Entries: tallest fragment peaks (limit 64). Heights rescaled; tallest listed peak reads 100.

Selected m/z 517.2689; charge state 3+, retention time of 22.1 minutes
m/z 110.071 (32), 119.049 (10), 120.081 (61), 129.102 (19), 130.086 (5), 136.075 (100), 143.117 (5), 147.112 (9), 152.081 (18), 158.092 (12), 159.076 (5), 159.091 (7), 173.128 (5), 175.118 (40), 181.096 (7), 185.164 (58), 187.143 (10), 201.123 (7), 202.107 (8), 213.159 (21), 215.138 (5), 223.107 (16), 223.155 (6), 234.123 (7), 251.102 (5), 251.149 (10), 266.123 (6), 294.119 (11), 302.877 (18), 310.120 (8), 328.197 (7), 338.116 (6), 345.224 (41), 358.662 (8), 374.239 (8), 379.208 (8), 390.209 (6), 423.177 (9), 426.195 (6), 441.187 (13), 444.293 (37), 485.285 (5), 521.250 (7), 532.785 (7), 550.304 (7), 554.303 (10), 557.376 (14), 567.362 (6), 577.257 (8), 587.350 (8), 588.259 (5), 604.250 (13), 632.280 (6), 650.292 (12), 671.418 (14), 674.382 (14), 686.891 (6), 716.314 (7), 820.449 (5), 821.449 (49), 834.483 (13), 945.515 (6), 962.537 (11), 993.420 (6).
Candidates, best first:
1) YC[Propionamide]LHQYNIVGLR - medium
Neutral mass: 1548.785 Da
Annotation: [(110.07, "imm H"), (136.08, "imm Y"), (158.09, "y1-NH3+"), (175.12, "y1+"), (185.16, "int(IV-CO)"), (213.16, "int(IV)"), (223.16, "int(LH-CO)"), (251.15, "int(LH)"), (266.12, "int(HQ)"), (310.12, "a2+"), (328.20, "y3-NH3+"), (338.12, "b2+"), (345.22, "y3+"), (358.66, "b5++"), (379.21, "int(LHQ)"), (444.29, "y4+"), (550.30, "y9++"), (557.38, "y5+"), (588.26, "b4+"), (671.42, "y6+"), (716.31, "b5+"), (834.48, "y7+"), (945.52, "y8-NH3+"), (962.54, "y8+"), (993.42, "b7+")]

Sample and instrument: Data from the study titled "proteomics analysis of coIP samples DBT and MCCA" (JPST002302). Sampled organism(s): Mus musculus. Conditions of this sample: treatment: anti-MCCA antibody pull-down. enzyme=trypsin. Tandem mass spectra were obtained on Q Exactive by means of HCD fragmentation.